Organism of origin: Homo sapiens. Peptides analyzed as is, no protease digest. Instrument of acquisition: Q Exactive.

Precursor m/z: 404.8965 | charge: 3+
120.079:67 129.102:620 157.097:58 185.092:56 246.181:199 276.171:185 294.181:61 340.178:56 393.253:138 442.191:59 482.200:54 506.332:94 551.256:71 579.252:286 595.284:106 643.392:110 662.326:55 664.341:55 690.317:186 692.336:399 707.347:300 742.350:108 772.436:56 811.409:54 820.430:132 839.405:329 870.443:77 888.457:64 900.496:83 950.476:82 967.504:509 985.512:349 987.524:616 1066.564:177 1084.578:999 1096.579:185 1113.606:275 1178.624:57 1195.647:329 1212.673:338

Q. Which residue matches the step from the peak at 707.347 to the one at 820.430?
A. Difference 113.083, in line with leucine or isoleucine (L/I) (residue mass 113.084).

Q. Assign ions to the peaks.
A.
mz,ion
246.181,y2
393.253,y3
506.332,y4
643.392,y5
772.436,y6
900.496,y7
987.524,y8
1084.578,y9
157.097,b3^2
707.347,b6
820.430,b7
967.504,b8
1066.564,y9-H2O
690.317,b6-NH3
950.476,b8-NH3
1212.673,p
185.092,PS internal
276.171,FK internal
442.191,PSQE internal
482.200,SQEH internal
579.252,PSQEH internal
692.336,PSQEHI internal
120.079,imm F

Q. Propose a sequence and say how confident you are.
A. KPSQEHIFKV (confidence 0.99)

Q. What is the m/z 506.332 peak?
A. The ion at m/z 506.332 is y4, corresponding to the last 4 residues (IFKV), charge 1+.